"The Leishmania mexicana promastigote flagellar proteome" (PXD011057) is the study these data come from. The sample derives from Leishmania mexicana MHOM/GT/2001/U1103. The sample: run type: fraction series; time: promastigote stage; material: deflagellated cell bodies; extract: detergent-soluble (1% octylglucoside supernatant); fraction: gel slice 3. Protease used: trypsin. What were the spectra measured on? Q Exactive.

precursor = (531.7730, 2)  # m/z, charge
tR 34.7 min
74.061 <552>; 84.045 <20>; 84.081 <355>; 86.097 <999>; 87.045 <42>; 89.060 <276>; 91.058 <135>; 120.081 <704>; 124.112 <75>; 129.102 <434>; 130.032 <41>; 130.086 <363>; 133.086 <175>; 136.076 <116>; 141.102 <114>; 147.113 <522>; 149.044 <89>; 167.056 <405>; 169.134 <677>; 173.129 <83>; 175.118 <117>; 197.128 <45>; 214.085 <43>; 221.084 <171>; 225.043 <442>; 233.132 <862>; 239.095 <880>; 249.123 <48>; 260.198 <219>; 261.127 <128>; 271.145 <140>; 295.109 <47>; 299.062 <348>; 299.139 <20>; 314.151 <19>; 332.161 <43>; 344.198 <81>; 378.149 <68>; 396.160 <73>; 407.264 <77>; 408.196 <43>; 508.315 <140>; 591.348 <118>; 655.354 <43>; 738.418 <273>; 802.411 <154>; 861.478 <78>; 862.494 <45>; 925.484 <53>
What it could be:
* M(ox)LFM(ox)TFLK	99%
PTMs: oxidation on M1 and oxidation on M4; Monoisotopic mass: 1061.5290 Da; Bond coverage: 6 of 7; Observed mass: 1061.531 Da; Residues whose order the peaks leave open: M1-L2
Fragment annotation: 74.061 = immonium T; 84.081 = immonium K-NH3; 86.097 = immonium L/I; 120.081 = immonium F; 129.102 = y1-H2O; 130.086 = y1-NH3; 147.113 = y1; 197.128 = b2-CH4SO; 233.132 = a2; 260.198 = y2; 261.127 = b2; 344.198 = b3-CH4SO; 378.149 = internal-FM(ox)T-H2O; 396.160 = internal-FM(ox)T; 407.264 = y3; 408.196 = b3; 508.315 = y4; 591.348 = y5-CH4SO; 655.354 = y5; 738.418 = y6-CH4SO; 802.411 = y6